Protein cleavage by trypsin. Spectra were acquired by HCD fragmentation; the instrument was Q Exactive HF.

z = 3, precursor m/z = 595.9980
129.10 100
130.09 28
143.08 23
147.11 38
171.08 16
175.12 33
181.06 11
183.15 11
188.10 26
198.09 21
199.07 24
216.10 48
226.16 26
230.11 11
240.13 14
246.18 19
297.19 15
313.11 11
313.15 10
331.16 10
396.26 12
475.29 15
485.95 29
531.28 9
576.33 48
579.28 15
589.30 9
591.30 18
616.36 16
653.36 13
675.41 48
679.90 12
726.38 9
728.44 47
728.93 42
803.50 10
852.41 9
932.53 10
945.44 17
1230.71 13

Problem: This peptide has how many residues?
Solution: 16 residues in total.

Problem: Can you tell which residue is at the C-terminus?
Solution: K, lysine.

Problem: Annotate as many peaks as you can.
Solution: 147.11 [y1 +K]; 246.18 [y2 +V]; 475.29 [y4 +TQ]; 576.33 [y5 +T]; 675.41 [y6 +V]; 803.50 [y7 +K]; 932.53 [y8 +E]; 1230.71 [y11 +AVQ]; 679.90 [y12++ +K]; 728.44 [y13++ +P]; 485.95 [y13+++]; 216.10 [b2 +NT]; 726.38 [b7]; 129.10 [y1-H2O]; 130.09 [y1-NH3]; 198.09 [b2-H2O]; 199.07 [b2-NH3]; 313.11 [b3-H2O]; 188.10 [a2]; 226.16 [int. PK]; 230.11 [int. TQ]; 297.19 [int. PKA]; 313.15 [int. TTQ-H2O]; 331.16 [int. TTQ]; 396.26 [int. PKAV]; 653.36 [int. PKAVQE]

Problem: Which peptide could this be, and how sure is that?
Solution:
#1 NTDPKAVQEKVTTQVK 99%